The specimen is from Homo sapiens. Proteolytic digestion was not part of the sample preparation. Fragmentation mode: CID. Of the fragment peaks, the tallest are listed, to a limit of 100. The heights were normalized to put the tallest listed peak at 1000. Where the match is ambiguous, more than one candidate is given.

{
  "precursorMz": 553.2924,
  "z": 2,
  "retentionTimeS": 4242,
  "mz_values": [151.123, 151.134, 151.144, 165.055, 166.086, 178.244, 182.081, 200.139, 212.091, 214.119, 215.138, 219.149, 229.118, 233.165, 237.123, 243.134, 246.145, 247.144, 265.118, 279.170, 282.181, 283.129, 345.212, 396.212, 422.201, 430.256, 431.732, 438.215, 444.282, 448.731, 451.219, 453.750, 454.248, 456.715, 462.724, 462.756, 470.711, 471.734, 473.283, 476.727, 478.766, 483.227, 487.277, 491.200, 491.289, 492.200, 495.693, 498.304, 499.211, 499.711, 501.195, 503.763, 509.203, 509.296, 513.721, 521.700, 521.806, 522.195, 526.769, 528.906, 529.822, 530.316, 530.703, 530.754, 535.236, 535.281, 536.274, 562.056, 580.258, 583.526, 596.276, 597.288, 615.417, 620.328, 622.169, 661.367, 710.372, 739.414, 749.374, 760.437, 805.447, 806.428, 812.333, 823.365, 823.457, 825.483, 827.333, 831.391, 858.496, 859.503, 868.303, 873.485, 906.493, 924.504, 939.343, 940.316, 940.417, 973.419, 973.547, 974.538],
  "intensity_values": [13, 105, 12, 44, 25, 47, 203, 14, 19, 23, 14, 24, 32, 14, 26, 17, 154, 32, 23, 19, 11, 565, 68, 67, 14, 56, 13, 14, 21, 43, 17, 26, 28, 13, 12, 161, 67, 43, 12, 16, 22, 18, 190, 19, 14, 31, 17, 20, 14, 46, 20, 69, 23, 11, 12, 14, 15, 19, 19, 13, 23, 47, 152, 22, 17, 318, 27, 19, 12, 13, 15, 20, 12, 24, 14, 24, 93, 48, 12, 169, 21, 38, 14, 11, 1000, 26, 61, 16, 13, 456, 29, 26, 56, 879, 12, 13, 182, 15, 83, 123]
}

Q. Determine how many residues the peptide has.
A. 9 residues long.

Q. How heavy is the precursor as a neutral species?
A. A neutral mass of 1104.570 Da follows from (m/z − 1.00728) × 2.

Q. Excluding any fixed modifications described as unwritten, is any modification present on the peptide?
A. None to report.

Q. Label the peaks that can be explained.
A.
ion	m/z
y1	182.081
y2	283.129
y3	396.212
y4	509.296
b5	597.288
b6	710.372
b7	823.457
b8	924.504
y2-H2O	265.118
y4-H2O	491.289
y5-H2O	620.328
y6-H2O	749.374
b4-NH3	451.219
b5-NH3	580.258
b7-H2O	805.447
b7-NH3	806.428
b8-H2O	906.493
int IT	215.138
int LE	243.134

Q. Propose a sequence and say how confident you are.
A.
1. QPLEEIITY - 99%
Looks chimeric with: RLLDYVVNI (2+), giving y2 246.145, y3 345.212, y4 444.282, b4 498.304, b5 661.367, b6 760.437, b7 859.503, b8 973.547